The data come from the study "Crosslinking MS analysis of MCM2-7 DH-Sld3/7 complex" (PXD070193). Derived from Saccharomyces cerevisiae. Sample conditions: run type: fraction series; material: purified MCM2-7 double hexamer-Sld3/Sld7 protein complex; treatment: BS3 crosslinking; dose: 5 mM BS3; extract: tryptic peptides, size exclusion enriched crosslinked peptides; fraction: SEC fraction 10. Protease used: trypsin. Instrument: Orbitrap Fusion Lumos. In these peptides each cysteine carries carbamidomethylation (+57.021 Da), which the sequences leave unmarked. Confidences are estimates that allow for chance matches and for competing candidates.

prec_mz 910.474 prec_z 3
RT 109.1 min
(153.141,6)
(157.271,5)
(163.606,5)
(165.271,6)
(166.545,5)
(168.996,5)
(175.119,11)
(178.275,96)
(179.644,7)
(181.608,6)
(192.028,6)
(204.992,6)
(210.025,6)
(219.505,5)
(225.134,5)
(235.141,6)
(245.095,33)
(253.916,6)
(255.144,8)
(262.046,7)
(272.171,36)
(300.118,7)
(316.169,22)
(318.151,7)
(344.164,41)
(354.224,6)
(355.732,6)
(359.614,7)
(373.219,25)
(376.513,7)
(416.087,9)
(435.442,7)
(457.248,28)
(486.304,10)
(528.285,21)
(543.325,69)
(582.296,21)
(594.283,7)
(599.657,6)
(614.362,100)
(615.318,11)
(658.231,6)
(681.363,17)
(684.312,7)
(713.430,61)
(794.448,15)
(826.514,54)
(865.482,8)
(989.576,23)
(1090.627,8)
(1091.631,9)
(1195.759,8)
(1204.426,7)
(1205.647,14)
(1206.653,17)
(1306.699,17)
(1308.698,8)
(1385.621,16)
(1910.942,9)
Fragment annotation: 175.119 -> y1 +R; 272.171 -> y2 +P; 373.219 -> y3 +T; 486.304 -> y4 +L; 543.325 -> y5 +G; 614.362 -> y6 +A; 713.430 -> y7 +V; 826.514 -> y8 +L; 989.576 -> y9 +Y; 1090.627 -> y10 +T; 1205.647 -> y11 +D; 1306.699 -> y12 +T; 582.296 -> b5; 681.363 -> b6 +V; 794.448 -> b7 +L; 865.482 -> b8 +A; 255.144 -> y2-NH3; 235.141 -> y4-NH3²⁺; 245.095 -> PM[+15.9949] internal; 344.164 -> PM[+15.9949]V internal; 457.248 -> LPM[+15.9949]V internal; 528.285 -> PM[+15.9949]VLA internal; 615.318 -> PM[+15.9949]VLAS internal; 1091.631 -> y10+i; 1206.653 -> y11+i
Candidate sequences:
1. [-17.0265]-QLLPM[+15.9949]VLASIDENTDTYLVAGLTPR (prob. 0.99)
Calculated monoisotopic mass: 2728.3993 Da
Matched intensity: 67%
Cleavages seen: 16 of 24
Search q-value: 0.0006
From protein: Cell division control protein 45 (CDC45, Q08032)
Protein positions: 563-587
Organism: Saccharomyces cerevisiae
Neutral mass: 2728.400 Da
Stretches of unproven order: Q1-M5, S9-N13